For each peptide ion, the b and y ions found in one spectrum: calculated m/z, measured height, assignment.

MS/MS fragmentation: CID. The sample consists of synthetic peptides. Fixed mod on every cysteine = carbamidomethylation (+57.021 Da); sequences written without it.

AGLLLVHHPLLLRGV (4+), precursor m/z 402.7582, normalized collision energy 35
-----
512.996=100 [y14³⁺]
493.989=51 [y13³⁺]
456.294=16 [y12³⁺]
384.261=7 [y7²⁺]
557.377=7 [y5]
627.396=7 [y11²⁺]
421.256=4 [b8²⁺]
521.319=4 [y9²⁺]
526.324=4 [b10²⁺]
351.219=3 [b10³⁺]
444.293=3 [y4]
570.854=3 [y10²⁺]
418.600=2 [y11³⁺]
683.938=2 [y12²⁺]
129.066=1 [b2]
279.192=1 [y5²⁺]
380.905=1 [y10³⁺]
468.318=1 [b5]
-----

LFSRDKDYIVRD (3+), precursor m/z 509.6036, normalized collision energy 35
-----
633.826=100 [y10²⁺]
707.360=45 [y11²⁺]
431.725=29 [b7²⁺]
665.362=26 [y5]
389.214=23 [y3]
502.298=17 [y4]
780.389=14 [y6]
619.320=10 [b5]
454.745=9 [y7²⁺]
569.798=8 [b9²⁺]
747.415=8 [b6]
261.160=6 [b2]
374.211=6 [b6²⁺]
251.653=5 [y4²⁺]
390.698=5 [y6²⁺]
697.383=3 [b11²⁺]
862.442=3 [b7]
290.146=2 [y2]
590.309=2 [y9²⁺]
333.184=1 [y5²⁺]
1025.505=1 [b8]
-----

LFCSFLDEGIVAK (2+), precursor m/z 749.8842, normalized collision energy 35
-----
619.808=100 [y11²⁺]
844.477=68 [y8]
1078.578=57 [y10]
731.393=51 [y7]
1238.609=46 [y11]
991.546=34 [y9]
1182.550=19 [b10]
421.190=18 [b3]
616.366=18 [y6]
317.218=17 [y3]
487.324=15 [y5]
655.291=15 [b5]
1281.618=15 [b11]
768.375=12 [b6]
693.342=10 [y12²⁺]
883.402=9 [b7]
261.160=8 [b2]
1012.444=8 [b8]
1352.656=8 [b12]
430.302=6 [y4]
508.222=6 [b4]
1069.466=6 [b9]
218.150=3 [y2]
422.742=3 [y8²⁺]
308.687=2 [y6²⁺]
-----